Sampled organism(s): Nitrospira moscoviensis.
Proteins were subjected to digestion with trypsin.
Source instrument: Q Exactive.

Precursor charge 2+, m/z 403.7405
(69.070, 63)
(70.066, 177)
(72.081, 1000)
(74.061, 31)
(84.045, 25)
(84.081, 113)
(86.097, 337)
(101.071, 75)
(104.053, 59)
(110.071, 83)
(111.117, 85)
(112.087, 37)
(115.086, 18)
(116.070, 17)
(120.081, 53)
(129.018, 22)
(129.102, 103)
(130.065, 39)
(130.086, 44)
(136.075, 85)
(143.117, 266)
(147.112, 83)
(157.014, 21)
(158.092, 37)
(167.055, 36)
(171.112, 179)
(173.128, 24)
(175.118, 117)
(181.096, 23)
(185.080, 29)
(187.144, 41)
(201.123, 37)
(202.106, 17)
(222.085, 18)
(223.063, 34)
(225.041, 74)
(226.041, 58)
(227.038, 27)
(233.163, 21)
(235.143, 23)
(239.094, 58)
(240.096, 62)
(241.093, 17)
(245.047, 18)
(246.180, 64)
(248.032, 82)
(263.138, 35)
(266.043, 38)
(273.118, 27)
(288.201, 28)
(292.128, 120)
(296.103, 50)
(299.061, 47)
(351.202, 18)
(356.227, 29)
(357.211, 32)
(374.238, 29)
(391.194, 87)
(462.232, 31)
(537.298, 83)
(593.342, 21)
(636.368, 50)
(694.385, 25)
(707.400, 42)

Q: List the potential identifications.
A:
#1 VAVYQVK (0.99)

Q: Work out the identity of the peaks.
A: imm V (72.081); imm Q-NH3 (84.045); imm K-NH3 (84.081); imm Q (101.071); y1-H2O (129.102); y1-NH3 (130.086); imm Y (136.075); a2 (143.117); y1 (147.112); b2 (171.112); internal-VY-CO (235.143); y2 (246.180); internal-VY (263.138); internal-YQ (292.128); y3-H2O (356.227); y3-NH3 (357.211); y3 (374.238); internal-VYQ (391.194); internal-AVYQ (462.232); y4 (537.298); y5 (636.368); y6 (707.400)

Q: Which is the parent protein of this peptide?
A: Dioxygenase, ferredoxin subunit (NITMOv2_2064, A0A0K2GC00), residues 85 to 91.

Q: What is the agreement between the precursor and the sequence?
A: The error is -4.1 ppm relative to the theoretical m/z of 403.7422.